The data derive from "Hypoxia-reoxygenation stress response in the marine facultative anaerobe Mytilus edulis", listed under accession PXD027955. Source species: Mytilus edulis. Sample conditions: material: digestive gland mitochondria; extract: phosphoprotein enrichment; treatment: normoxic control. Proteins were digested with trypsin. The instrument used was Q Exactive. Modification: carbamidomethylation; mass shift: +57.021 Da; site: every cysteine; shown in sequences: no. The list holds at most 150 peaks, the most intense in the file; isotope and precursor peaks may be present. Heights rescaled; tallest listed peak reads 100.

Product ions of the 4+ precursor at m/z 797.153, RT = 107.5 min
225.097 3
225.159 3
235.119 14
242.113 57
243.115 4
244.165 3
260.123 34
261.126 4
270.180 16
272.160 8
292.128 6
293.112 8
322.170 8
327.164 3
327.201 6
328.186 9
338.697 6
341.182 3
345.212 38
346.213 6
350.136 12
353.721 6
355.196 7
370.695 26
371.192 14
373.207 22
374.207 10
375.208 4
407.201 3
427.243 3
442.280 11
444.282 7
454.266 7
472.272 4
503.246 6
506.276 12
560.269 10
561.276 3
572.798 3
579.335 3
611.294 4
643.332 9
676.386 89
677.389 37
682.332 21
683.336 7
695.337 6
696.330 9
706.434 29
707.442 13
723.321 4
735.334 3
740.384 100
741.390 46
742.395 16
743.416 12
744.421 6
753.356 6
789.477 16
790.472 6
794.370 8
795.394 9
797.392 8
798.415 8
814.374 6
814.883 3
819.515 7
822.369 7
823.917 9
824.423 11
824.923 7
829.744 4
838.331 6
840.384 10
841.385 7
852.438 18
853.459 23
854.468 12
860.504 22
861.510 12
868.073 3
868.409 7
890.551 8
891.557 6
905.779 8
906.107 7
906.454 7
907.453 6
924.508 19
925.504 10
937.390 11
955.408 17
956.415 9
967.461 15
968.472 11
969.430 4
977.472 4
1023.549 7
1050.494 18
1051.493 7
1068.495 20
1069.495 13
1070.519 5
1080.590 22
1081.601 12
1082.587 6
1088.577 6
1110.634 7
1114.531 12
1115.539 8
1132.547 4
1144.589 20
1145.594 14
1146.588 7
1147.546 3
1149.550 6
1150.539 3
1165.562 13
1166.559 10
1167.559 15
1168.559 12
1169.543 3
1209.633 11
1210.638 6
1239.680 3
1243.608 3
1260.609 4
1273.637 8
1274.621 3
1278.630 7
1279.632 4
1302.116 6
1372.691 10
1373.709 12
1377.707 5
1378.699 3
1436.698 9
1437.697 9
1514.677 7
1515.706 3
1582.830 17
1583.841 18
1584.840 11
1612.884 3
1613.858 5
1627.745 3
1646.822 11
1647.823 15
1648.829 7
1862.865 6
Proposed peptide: TTGIVLDSGDGVSHTVPIYEGYALPHAIM[Oxidation]R
Chance of being right: 0.90
Formula: C141H221N37O45S; Backbone bonds with an ion: 13 of 29; Neutral mass: 3184.583 Da; Residues whose order the peaks leave open: T1-G3, L6-D7, S8-V16, P17-I18, G21-Y22, A27-R30
Annotated peaks: y4 = 506.276, y5 +H = 643.332, y5++ = 322.170, y6 +P = 740.384, y6++ = 370.695, y7 +L = 853.459, y7++ = 427.243, y8 +A = 924.508, y10 +GY = 1144.589, y10++ = 572.798, y11 +E = 1273.637, y12 +Y = 1436.698, y14 +PI = 1646.822, y14++ = 823.917, y23++ = 1243.608, b3 +TTG = 260.123, b4 +I = 373.207, b5 +V = 472.272, y5-CH4SO = 579.335, y6-CH4SO = 676.386, y6-CH4SO++ = 338.697, y8-CH4SO = 860.504, y10-CH4SO = 1080.590, y11-CH4SO = 1209.633, y12-CH4SO = 1372.691, y14-CH4SO = 1582.830, b3-H2O = 242.113, b4-H2O = 355.196, b5-H2O = 454.266, a4 = 345.212, a5 = 444.282, int GIV = 270.180, int TGI = 272.160, int GYA = 292.128, int VLD = 328.186, int YEG = 350.136, int PIY = 374.207, int PIYE = 503.246, int PIYEG = 560.269, b3-H2O 13C = 243.115, b3 13C = 261.126, a4 13C = 346.213, int PIY 13C = 375.208, int PIYEG 13C = 561.276, y6-CH4SO 13C = 677.389, y6 13C = 741.390, y6 13C2 = 742.395, y14++ 13C = 824.423, y14++ 13C2 = 824.923, y7 13C = 854.468, y8-CH4SO 13C = 861.510, y8 13C = 925.504, y10-CH4SO 13C = 1081.601, y10 13C = 1145.594, y10 13C2 = 1146.588, y11-CH4SO 13C = 1210.638, y12 13C = 1437.697, y14-CH4SO 13C = 1583.841, y14-CH4SO 13C2 = 1584.840, y14 13C = 1647.823, y14 13C2 = 1648.829